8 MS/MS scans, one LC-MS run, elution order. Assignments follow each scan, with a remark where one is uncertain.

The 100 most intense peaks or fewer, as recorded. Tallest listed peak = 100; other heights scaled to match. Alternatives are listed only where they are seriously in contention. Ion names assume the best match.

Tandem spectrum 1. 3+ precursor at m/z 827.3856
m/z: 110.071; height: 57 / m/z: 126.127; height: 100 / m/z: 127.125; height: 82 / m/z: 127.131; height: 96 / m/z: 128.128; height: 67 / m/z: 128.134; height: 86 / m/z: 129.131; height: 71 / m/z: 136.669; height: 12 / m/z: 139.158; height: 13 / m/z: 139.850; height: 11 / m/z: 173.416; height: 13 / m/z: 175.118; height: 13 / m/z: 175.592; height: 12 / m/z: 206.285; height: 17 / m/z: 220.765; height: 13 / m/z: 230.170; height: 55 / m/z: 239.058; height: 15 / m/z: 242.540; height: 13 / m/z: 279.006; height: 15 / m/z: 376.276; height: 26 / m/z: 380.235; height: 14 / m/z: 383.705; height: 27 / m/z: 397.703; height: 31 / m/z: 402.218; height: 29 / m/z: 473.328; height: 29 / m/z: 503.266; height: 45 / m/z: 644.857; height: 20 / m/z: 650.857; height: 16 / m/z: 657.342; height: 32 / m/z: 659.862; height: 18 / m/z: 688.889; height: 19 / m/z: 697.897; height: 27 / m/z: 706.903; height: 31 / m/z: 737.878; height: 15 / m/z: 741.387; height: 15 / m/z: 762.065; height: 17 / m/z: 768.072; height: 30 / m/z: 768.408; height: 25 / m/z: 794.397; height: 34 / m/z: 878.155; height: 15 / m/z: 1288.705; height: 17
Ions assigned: imm. H 110.07 | reporter 126.13 | reporter 127.13 | reporter 127.13 | reporter 128.13 | reporter 128.13 | reporter 129.13 | intact tag 230.17 | y1 376.28 | y5-H3PO4^2 380.24 | b6^2 397.70 | b2 402.22 | b3 503.27 | b5 657.34 | b6 794.40
Best hit: (tmt)-GDTPGHAT(ph)PGHGGATSS(ph)ARK(tmt)
Reliability: outside chance
Other possibilities: (tmt)-GDTPGHAT(ph)PGHGGATS(ph)SARK(tmt) (outside chance); (tmt)-GDTPGHATPGHGGAT(ph)SS(ph)ARK(tmt) (outside chance); (tmt)-GDTPGHATPGHGGATS(ph)S(ph)ARK(tmt) (outside chance)
Localization is not certain.
Measured neutral mass: 2479.135 Da

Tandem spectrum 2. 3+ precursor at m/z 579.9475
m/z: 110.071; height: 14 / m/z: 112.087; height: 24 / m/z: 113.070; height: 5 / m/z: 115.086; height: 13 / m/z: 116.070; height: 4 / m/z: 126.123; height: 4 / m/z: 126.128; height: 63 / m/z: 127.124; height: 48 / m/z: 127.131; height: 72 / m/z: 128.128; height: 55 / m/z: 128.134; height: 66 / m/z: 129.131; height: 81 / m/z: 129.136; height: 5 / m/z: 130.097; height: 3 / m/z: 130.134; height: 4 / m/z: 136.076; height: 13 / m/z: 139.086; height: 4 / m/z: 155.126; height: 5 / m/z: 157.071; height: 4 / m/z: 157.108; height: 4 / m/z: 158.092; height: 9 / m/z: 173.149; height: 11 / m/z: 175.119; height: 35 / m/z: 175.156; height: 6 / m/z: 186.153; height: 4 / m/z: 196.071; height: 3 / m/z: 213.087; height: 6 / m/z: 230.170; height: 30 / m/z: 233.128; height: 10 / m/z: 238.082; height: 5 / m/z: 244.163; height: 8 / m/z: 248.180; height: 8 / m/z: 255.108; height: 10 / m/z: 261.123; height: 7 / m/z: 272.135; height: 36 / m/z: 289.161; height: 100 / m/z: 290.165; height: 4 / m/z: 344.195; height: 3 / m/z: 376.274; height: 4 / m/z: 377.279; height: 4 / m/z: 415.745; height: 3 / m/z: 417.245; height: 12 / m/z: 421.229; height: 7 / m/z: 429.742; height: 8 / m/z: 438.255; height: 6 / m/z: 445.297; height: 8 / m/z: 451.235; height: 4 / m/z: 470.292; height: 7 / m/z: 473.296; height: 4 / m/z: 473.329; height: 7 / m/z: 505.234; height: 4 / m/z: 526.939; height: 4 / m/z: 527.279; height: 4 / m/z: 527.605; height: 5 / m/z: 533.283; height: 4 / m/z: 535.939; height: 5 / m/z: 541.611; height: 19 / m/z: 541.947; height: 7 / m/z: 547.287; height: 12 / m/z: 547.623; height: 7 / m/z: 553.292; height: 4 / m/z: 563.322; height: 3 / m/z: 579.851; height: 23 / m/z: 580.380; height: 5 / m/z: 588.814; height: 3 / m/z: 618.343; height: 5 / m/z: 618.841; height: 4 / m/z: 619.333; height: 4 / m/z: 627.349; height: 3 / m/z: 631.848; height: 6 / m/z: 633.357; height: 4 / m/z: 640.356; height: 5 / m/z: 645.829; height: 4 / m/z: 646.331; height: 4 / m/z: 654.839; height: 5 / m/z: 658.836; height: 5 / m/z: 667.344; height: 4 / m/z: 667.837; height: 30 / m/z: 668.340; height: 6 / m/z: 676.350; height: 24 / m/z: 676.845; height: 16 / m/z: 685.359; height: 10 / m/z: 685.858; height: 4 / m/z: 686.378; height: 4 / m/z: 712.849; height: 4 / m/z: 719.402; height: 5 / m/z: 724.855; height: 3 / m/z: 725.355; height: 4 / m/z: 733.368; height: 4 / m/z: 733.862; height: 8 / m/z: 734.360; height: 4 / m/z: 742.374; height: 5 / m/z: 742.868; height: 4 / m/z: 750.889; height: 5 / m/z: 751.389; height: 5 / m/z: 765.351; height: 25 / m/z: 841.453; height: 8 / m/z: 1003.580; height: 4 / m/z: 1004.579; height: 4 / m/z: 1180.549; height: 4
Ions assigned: imm. R-NH3 112.09 | reporter 126.12 | reporter 126.13 | reporter 127.12 | reporter 127.13 | reporter 128.13 | reporter 128.13 | reporter 129.13 | reporter 129.14 | reporter 130.13 | imm. Y 136.08 | y1-H2O 157.11 | y1-NH3 158.09 | y1 175.12 | intact tag 230.17 | int PY-CO 233.13 | b2^2 244.16 | int PY 261.12 | y2-NH3 272.14 | y2 289.16 | y2 iso1 290.17 | b5-H3PO4^2 438.26 | b2-NH3 470.29 | y4 505.23 | precursor-H3PO4^3 547.29 | precursor-H3PO4^3 iso1 547.62 | b3-NH3 633.36 | b9-H3PO4^2 676.35 | b4-H3PO4 719.40 | b10-H3PO4^2 733.37 | y6 765.35
Best hit: (tmt)-TRYS(ph)RPYTDNR
Reliability: secure
Other possibilities: none in contention
Elemental formula: C68[13C]4H114N22[15N]O25P
Explained intensity: 64%
Protein's organism: Homo sapiens
Measured neutral mass: 1736.821 Da

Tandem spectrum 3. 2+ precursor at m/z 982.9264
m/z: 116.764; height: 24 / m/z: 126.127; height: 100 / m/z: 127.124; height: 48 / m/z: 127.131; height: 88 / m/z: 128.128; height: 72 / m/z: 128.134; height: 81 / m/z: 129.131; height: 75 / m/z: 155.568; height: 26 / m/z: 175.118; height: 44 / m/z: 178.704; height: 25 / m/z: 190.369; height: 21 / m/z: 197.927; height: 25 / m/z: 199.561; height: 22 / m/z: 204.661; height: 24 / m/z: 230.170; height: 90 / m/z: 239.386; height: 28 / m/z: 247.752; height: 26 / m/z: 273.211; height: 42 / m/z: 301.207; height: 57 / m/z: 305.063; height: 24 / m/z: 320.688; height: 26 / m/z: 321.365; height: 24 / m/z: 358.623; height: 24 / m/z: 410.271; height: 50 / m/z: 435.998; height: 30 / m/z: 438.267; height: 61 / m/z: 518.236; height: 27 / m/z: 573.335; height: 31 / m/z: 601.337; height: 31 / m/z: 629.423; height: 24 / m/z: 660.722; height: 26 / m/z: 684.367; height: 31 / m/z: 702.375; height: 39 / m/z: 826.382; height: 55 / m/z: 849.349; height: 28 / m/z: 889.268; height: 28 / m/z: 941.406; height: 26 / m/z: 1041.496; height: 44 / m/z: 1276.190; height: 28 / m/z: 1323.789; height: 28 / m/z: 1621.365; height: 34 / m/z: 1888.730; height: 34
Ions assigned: reporter 126.13 | reporter 127.12 | reporter 127.13 | reporter 128.13 | reporter 128.13 | reporter 129.13 | y1 175.12 | intact tag 230.17 | a1 273.21 | b1 301.21 | a2 410.27 | b2 438.27 | a3 573.34 | b3 601.34 | b4-H2O 684.37 | b4 702.38 | y6-H3PO4 826.38 | y7-H3PO4 941.41 | b7 1041.50
Best hit: (tmt)-AHYTHSDYQYS(ph)QR
Reliability: secure
Other possibilities: none in contention
Elemental formula: C80[13C]4H119N23[15N]O29P
Explained intensity: 64%
Protein's organism: Homo sapiens
Measured neutral mass: 1963.838 Da

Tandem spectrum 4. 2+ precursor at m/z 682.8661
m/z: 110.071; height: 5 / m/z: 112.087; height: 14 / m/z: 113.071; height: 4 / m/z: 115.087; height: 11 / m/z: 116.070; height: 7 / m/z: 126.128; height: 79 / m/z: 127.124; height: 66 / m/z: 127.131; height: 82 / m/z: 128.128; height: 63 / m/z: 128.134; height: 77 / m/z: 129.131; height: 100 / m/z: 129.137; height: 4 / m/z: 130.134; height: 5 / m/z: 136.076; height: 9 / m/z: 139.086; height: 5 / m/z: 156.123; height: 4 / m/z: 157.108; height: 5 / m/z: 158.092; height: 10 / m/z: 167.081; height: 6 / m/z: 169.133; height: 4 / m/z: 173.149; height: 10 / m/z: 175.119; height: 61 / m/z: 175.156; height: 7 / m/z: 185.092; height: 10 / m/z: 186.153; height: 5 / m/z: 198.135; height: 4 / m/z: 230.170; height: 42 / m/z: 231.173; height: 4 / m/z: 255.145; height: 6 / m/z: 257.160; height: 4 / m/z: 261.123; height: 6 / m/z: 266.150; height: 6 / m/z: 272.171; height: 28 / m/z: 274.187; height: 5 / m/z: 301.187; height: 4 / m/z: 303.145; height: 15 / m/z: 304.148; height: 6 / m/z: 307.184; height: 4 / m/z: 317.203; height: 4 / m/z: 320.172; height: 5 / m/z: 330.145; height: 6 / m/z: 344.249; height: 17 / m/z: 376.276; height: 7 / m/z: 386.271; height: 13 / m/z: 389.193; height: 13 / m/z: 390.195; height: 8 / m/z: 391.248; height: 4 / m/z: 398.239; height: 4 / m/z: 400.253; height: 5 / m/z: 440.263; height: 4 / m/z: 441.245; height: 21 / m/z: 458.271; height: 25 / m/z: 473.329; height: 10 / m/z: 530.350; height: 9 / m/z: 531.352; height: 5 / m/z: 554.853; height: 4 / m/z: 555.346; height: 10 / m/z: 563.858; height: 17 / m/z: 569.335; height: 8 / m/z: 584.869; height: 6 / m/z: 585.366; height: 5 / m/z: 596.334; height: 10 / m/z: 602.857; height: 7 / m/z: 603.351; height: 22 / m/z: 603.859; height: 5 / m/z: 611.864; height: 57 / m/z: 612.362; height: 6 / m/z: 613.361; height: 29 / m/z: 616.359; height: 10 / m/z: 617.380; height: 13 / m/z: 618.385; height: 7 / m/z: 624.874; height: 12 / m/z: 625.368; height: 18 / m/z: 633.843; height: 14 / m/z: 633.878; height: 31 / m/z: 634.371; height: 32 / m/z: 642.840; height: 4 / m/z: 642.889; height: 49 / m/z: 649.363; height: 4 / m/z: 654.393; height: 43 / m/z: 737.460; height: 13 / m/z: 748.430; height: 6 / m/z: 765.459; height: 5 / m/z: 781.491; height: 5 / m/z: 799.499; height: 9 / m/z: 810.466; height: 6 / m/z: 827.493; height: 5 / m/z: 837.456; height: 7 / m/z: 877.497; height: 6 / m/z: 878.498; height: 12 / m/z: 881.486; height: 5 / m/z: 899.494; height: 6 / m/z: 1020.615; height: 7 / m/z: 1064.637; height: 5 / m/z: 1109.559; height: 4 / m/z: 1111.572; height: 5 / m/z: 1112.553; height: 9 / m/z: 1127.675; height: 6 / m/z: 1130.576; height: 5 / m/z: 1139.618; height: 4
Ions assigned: imm. R-NH3 112.09 | reporter 126.13 | reporter 127.12 | reporter 127.13 | reporter 128.13 | reporter 128.13 | reporter 129.13 | reporter 129.14 | reporter 130.13 | y1-H2O 157.11 | y1-NH3 158.09 | y1 175.12 | intact tag 230.17 | intact tag iso1 231.17 | y2-NH3 257.16 | y2 274.19 | b1 386.27 | y4-H2O 440.26 | y4-NH3 441.25 | y4 458.27 | b4-H3PO4 613.36 | precursor-H3PO4^2 633.88 | y6 654.39 | y9-H3PO4 881.49
Best hit: (tmt)-RGTS(ph)PVPSVR
Reliability: secure
Other possibilities: none in contention
Elemental formula: C52[13C]4H99N17[15N]O19P
Explained intensity: 53%
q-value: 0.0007
Protein's organism: Homo sapiens
Measured neutral mass: 1363.718 Da

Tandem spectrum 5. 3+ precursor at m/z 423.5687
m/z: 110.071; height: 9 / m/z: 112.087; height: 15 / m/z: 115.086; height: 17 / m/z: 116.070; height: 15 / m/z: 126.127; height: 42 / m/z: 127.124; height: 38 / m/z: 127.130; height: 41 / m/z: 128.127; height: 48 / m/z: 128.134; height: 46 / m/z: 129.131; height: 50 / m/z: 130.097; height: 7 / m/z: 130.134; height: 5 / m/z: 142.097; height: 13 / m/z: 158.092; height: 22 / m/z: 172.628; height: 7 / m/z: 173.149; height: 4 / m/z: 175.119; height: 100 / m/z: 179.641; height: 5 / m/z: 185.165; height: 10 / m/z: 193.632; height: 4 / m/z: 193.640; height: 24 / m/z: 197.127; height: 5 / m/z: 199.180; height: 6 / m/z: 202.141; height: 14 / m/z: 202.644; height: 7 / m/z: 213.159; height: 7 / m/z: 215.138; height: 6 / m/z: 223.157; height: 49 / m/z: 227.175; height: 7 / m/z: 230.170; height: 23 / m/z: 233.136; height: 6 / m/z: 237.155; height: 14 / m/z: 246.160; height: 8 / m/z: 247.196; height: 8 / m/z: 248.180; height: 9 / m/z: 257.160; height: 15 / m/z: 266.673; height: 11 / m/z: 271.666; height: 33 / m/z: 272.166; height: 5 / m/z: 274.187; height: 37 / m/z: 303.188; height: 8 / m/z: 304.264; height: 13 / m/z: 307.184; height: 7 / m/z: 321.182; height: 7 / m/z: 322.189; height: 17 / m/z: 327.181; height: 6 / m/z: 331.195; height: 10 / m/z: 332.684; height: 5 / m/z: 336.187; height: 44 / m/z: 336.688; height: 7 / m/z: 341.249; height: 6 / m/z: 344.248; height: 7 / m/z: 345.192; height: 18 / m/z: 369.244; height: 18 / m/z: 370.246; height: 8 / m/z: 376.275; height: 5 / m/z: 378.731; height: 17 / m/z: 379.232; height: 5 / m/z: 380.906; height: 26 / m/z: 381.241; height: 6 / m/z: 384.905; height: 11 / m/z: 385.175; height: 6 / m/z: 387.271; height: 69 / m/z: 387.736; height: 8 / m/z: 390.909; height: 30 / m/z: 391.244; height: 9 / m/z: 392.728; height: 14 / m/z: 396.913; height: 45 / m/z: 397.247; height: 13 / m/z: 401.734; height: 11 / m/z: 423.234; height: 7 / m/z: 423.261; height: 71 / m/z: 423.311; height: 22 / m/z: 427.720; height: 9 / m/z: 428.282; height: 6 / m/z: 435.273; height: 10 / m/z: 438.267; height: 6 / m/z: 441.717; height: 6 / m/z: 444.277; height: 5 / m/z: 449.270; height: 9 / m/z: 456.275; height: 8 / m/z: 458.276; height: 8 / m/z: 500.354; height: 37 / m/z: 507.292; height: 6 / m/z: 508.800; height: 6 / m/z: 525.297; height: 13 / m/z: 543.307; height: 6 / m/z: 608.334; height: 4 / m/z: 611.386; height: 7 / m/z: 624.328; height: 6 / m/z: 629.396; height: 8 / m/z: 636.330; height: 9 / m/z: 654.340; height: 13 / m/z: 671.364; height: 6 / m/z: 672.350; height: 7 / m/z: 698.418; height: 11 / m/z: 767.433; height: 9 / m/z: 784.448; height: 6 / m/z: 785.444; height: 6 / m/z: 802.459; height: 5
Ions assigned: imm. R-NH3 112.09 | reporter 126.13 | reporter 127.12 | reporter 127.13 | reporter 128.13 | reporter 128.13 | reporter 129.13 | reporter 130.13 | y1-NH3 158.09 | y1 175.12 | int LV-CO 185.17 | b1^2 193.64 | int LL-CO 199.18 | int LV 213.16 | int LL 227.18 | intact tag 230.17 | b2^2 237.16 | y2-NH3 257.16 | b3-H3PO4^2 271.67 | b3-H3PO4^2 iso1 272.17 | y2 274.19 | b4-H3PO4^2 336.19 | b4-H3PO4^2 iso1 336.69 | b4^2 385.18 | y3 387.27 | precursor-H3PO4^3 390.91 | precursor-H3PO4^3 iso1 391.24 | b5-H3PO4^2 392.73 | b5^2 441.72 | b6-H3PO4^2 449.27 | b2-NH3 456.28 | y4 500.35 | y5-H2O 611.39 | y5 629.40 | b4-H3PO4 671.36 | y6-H3PO4 698.42 | b5-H3PO4 784.45 | y7-H3PO4 785.44
Best hit: (tmt)-RSS(ph)ELLVR
Reliability: secure
Other possibilities: none in contention
Elemental formula: C48[13C]4H95N15[15N]O18P
Explained intensity: 55%
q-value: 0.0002
Protein's organism: Homo sapiens
Measured neutral mass: 1267.684 Da

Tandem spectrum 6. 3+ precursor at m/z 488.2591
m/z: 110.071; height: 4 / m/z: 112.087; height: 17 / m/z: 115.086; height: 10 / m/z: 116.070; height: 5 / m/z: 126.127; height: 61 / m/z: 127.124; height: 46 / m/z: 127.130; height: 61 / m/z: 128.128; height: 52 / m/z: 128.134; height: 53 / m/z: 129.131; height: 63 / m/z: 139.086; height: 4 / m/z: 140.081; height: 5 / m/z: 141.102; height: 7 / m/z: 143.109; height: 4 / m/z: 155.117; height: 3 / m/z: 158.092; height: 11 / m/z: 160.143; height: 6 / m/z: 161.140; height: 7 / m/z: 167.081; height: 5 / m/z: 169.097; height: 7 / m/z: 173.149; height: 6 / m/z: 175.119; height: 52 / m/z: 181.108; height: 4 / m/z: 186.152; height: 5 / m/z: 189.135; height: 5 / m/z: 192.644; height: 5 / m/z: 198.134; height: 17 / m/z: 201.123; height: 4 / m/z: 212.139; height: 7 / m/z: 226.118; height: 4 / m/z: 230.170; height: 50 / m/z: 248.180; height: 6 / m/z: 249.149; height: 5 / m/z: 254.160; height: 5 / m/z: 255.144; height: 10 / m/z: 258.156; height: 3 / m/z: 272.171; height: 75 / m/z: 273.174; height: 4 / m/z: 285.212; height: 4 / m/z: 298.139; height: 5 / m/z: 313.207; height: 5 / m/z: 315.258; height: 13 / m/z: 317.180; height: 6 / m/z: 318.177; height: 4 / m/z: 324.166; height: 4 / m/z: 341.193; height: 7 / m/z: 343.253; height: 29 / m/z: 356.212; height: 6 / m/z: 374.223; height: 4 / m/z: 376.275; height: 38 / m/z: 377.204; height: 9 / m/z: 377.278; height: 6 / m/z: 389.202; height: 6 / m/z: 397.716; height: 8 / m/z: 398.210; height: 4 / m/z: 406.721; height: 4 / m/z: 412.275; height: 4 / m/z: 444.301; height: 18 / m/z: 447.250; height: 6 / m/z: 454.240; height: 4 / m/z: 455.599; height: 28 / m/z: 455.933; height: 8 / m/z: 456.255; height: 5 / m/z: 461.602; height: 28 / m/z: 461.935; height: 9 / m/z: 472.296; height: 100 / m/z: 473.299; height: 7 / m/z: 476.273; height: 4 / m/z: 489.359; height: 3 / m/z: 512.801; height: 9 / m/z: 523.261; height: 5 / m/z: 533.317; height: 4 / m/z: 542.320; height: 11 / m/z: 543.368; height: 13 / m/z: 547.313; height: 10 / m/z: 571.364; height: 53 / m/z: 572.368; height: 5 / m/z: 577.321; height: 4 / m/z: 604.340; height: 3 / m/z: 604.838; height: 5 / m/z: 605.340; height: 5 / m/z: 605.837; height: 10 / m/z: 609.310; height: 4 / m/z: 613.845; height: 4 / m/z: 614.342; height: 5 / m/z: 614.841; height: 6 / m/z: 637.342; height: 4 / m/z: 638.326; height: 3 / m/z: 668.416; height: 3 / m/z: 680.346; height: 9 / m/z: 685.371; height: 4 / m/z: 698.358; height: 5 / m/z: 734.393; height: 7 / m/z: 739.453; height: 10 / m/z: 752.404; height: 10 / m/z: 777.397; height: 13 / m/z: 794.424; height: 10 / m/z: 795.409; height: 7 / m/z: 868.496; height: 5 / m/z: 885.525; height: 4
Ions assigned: imm. R-NH3 112.09 | reporter 126.13 | reporter 127.12 | reporter 127.13 | reporter 128.13 | reporter 128.13 | reporter 129.13 | int PA-CO 141.10 | y1-NH3 158.09 | int PA 169.10 | y1 175.12 | intact tag 230.17 | y4-H3PO4^2 249.15 | y2-H2O 254.16 | y2-NH3 255.14 | y2 272.17 | y2 iso1 273.17 | y4^2 298.14 | a1 315.26 | y3-H3PO4 341.19 | b1 343.25 | y7-H3PO4^2 397.72 | a2 444.30 | y8-H3PO4^2 447.25 | int PAER 454.24 | precursor-H3PO4^3 455.60 | precursor-H3PO4^3 iso1 455.93 | b2 472.30 | b2 iso1 473.30 | b7^2 512.80 | a3 543.37 | b8-H3PO4^2 547.31 | b3 571.36 | b3 iso1 572.37 | b4 668.42 | b5 739.45 | y7-H3PO4 794.42 | b6 868.50
Best hit: (tmt)-LEVPAERS(ph)PR
Reliability: secure
Other possibilities: none in contention
Elemental formula: C57[13C]4H105N17[15N]O21P
Explained intensity: 70%
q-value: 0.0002
Protein's organism: Homo sapiens
Measured neutral mass: 1461.755 Da

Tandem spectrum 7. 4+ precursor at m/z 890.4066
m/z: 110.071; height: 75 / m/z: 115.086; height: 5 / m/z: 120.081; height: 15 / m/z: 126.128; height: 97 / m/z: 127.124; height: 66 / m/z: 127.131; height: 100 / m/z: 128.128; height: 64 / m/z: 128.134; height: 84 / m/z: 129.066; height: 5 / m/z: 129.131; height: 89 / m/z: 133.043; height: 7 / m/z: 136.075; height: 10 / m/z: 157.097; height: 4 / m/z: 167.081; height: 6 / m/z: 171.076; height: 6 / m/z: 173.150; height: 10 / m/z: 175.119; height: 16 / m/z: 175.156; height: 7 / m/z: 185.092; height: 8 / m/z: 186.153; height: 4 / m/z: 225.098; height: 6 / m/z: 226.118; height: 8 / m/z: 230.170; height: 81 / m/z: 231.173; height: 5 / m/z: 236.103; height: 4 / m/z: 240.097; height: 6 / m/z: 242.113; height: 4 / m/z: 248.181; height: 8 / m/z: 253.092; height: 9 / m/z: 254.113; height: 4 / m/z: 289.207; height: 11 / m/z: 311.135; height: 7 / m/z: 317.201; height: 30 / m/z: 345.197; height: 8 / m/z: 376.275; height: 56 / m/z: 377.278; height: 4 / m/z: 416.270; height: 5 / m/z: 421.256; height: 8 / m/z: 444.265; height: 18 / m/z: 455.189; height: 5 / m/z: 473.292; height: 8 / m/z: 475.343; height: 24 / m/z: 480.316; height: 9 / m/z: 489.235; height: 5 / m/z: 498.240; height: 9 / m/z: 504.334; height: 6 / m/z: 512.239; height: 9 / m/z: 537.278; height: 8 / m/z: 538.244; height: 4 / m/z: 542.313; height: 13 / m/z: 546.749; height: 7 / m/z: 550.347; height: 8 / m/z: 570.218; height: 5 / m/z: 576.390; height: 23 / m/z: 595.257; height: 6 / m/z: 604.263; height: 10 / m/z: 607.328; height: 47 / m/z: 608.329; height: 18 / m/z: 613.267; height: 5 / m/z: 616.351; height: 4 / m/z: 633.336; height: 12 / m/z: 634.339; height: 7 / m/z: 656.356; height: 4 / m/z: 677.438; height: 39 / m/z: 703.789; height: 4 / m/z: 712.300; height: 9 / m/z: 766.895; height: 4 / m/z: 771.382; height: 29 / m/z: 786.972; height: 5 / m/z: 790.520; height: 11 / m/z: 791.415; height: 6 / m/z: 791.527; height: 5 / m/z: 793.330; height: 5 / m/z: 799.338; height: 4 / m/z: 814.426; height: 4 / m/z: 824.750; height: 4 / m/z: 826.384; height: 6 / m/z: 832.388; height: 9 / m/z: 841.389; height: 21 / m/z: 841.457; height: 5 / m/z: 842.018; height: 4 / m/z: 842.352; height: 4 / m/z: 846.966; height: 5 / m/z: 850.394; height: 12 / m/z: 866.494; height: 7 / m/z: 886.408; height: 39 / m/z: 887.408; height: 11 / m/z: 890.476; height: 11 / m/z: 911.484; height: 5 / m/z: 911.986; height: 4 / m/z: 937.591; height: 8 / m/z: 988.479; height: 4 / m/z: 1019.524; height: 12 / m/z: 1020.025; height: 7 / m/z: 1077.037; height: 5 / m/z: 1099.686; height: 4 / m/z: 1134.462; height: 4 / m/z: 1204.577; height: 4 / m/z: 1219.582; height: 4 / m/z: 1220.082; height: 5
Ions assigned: imm. H 110.07 | imm. F 120.08 | reporter 126.13 | reporter 127.12 | reporter 127.13 | reporter 128.13 | reporter 128.13 | reporter 129.13 | int DH-CO 225.10 | int PQ 226.12 | intact tag 230.17 | intact tag iso1 231.17 | int DH 253.09 | a1 289.21 | b1 317.20 | y1 376.28 | y1 iso1 377.28 | int PQND 455.19 | y2 475.34 | b7^2 512.24 | b3 542.31 | b8-H3PO4^2 546.75 | int PQNDD 570.22 | y3 576.39 | b9-H3PO4^2 604.26 | b4 656.36 | y4 677.44 | b11-H3PO4^2 712.30 | b5 771.38 | y5 790.52 | y5 iso1 791.53 | y12^2 846.97 | b6 886.41 | b6 iso1 887.41 | y13^2 911.48 | y13^2 iso1 911.99 | y6 937.59 | y15^2 1019.52 | y15^2 iso1 1020.03 | y16^2 1077.04 | b18-H3PO4^2 1134.46 | y19-H3PO4^2 1219.58 | y19-H3PO4^2 iso1 1220.08
Best hit: (tmt)-SPQNDDHS(ph)DTDSEENRDNQQFLTTVK(tmt)
Reliability: probable
Other possibilities: none in contention
Elemental formula: C137[13C]8H227N40[15N]2O60P
Explained intensity: 71%
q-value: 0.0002
Protein's organism: Homo sapiens
Measured neutral mass: 3557.597 Da

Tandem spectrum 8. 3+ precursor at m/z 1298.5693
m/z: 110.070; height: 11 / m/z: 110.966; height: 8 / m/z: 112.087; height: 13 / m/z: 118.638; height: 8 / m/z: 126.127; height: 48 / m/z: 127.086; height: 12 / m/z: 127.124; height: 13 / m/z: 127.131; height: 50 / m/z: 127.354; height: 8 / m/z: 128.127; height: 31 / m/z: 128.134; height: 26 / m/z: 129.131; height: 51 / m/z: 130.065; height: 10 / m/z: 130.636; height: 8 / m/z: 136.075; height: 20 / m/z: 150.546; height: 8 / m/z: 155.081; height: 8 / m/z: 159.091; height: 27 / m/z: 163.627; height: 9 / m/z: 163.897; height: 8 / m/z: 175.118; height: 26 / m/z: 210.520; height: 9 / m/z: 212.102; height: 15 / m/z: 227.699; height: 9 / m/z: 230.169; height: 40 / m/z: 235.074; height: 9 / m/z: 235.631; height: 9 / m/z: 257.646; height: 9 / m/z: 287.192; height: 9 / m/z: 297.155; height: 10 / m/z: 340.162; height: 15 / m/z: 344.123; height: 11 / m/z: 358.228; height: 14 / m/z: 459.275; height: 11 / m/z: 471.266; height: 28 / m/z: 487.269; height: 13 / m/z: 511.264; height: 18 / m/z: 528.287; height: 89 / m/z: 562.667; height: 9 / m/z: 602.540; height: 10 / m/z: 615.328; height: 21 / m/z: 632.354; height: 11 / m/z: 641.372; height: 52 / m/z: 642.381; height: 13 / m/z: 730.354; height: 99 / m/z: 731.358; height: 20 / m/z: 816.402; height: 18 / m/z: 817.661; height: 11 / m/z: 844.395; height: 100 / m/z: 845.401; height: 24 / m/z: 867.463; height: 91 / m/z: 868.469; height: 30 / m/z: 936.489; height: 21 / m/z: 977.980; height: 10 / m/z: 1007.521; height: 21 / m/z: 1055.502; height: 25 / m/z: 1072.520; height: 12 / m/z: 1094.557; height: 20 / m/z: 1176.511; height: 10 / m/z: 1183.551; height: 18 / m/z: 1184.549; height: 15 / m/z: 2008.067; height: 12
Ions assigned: imm. R-NH3 112.09 | reporter 126.13 | int GP-CO 127.09 | reporter 127.12 | reporter 127.13 | reporter 128.13 | reporter 128.13 | reporter 129.13 | imm. Y 136.08 | int GP 155.08 | imm. W 159.09 | y1 175.12 | int NP 212.10 | intact tag 230.17 | int M(ox)S 235.07 | b1 287.19 | int PAQ 297.16 | int PNQ 340.16 | b2 358.23 | a3 459.28 | y4 471.27 | b3 487.27 | y5-NH3 511.26 | y5 528.29 | b4 615.33 | y6 641.37 | b5 730.35 | b5 iso1 731.36 | a6 816.40 | b6 844.40 | b6 iso1 845.40 | y8 867.46 | y8 iso1 868.47 | y9-H3PO4 936.49 | y10-H3PO4 1007.52 | b8 1055.50 | y11-H3PO4 1094.56 | b9 1183.55 | b9 iso1 1184.55
Best hit: (tmt)-GAEQDNPNQYSWGENYAGSSGLM(ox)SAS(ph)PELGPAQR
Reliability: probable
Other possibilities: none in contention
Elemental formula: C158[13C]4H243N45[15N]O62PS
Explained intensity: 84%
Protein's organism: Homo sapiens
Measured neutral mass: 3892.686 Da

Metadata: Sample source (organism): Homo sapiens. Experimental condition: material: biliary tract cancer cells; strain: KKU-100; time: 15 min; extract: Fe(III)-IMAC phosphopeptide enrichment. The proteins underwent trypsin digestion. Instrument: Q Exactive.